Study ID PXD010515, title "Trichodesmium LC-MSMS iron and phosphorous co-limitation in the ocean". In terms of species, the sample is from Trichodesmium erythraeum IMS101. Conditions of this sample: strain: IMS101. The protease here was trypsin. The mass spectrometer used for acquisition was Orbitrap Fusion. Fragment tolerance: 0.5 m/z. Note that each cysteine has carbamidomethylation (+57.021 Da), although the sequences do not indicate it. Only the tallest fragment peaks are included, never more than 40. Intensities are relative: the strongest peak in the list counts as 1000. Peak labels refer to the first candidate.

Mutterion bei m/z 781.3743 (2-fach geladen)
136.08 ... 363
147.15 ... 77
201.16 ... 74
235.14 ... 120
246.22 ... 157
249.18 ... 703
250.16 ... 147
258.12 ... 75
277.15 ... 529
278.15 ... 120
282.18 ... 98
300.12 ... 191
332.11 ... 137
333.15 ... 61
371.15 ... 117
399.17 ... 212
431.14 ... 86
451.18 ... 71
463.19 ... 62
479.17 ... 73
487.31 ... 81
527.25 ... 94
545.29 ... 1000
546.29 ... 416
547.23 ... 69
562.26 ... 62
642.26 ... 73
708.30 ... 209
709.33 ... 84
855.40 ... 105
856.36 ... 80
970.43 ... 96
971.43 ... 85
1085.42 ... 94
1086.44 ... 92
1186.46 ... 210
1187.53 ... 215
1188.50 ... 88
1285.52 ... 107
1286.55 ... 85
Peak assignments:
m/z 147.15: y1
m/z 246.22: y2
m/z 545.29: y5
m/z 708.30: y6
m/z 855.40: y7
m/z 970.43: y8
m/z 1085.42: y9
m/z 1186.46: y10
m/z 1285.52: y11
m/z 277.15: b2
m/z 431.14: y4-NH3
m/z 527.25: y5-H2O
m/z 249.18: a2
m/z 136.08: immonium Y
m/z 546.29: y5 isotope
m/z 709.33: y6 isotope
m/z 1286.55: y11 isotope
ID: LYVTDDFYPSDVK (0.99)
Modified residues: none
Monoisotopic mass: 1560.7348 Da
Precursor mass error: -0.5 ppm
Explained intensity: 65%
Protein: Alpha-glucosidase (Tery_4624, Q10VX8)
Position in protein: 541-553
Taxon: Trichodesmium erythraeum
Precursor neutral mass: 1560.734 Da
Stretches of unproven order: L1-Y2, P9-D11